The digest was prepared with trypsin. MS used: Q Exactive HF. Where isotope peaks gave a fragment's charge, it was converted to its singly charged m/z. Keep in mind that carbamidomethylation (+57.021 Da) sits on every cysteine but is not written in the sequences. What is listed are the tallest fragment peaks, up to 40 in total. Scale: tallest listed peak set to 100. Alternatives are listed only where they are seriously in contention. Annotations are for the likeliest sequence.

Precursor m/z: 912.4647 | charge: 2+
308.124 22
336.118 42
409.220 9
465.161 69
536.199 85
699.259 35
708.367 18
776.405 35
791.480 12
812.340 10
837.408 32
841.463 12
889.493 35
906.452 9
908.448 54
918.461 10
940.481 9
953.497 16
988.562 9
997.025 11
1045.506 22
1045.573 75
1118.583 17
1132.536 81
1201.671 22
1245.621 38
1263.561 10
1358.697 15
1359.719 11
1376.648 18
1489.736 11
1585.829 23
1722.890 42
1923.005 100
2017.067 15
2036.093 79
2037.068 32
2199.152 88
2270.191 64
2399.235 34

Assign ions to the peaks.
1132.536 is y10; 908.448 is y8; 1722.890 is y15; 1245.621 is y11; 837.408 is y7; 1585.829 is y14; 1045.506 is y9; 708.367 is y6; 1358.697 is y12; 409.220 is y3

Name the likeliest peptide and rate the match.
THNLLISHAEAVEAYR
How sure: 99%

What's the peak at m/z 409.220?
You are looking at y3 at m/z 409.220, which corresponds to the last 3 residues (AYR), charge 1+.

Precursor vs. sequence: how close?
Theory gives m/z 912.4736; the error is then -9.7 ppm.

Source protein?
Beta-glucosidase 23 (BGLU23, Q9SR37), residues 243 to 258 (other genes whose proteins hold it: 2).